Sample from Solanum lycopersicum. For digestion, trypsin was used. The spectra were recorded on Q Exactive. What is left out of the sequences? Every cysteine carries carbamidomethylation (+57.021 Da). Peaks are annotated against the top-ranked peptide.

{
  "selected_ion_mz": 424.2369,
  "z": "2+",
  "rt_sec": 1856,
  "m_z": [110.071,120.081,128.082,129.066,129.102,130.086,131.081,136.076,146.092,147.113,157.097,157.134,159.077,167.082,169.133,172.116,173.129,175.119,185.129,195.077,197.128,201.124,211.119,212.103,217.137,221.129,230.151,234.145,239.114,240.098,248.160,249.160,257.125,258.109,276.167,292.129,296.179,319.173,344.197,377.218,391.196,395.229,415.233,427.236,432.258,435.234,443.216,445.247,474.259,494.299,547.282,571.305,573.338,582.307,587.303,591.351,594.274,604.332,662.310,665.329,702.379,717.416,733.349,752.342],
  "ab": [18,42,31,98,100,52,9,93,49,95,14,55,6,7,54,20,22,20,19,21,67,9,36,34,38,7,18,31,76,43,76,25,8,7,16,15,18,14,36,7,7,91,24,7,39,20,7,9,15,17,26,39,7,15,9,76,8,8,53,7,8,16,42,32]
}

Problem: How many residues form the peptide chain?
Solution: Peptide length = 7 residues.

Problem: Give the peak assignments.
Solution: 147.113 [y1 +K], 248.160 [y2 +T], 395.229 [y3 +F], 494.299 [y4 +V], 591.351 [y5 +P], 296.179 [y5^2], 257.125 [b2 +QQ], 129.102 [y1-18], 130.086 [y1-17], 230.151 [y2-18], 377.218 [y3-18], 573.338 [y5-18], 702.379 [y6-17], 239.114 [b2-18], 240.098 [b2-17], 435.234 [b4-18], 582.307 [b5-18], 415.233 [precursor-18^2], 344.197 [internal-PVF], 445.247 [internal-PVFT], 120.081 [F immonium]

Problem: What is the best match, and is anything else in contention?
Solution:
#1 QQPVFTK (prob. 0.99)
Likely also present: LADDLSGR (2+, m/z 423.72): 175.119 [y1], 185.129 [b2], 319.173 [y3], 432.258 [y4], 547.282 [y5], 662.310 [y6], 733.349 [y7]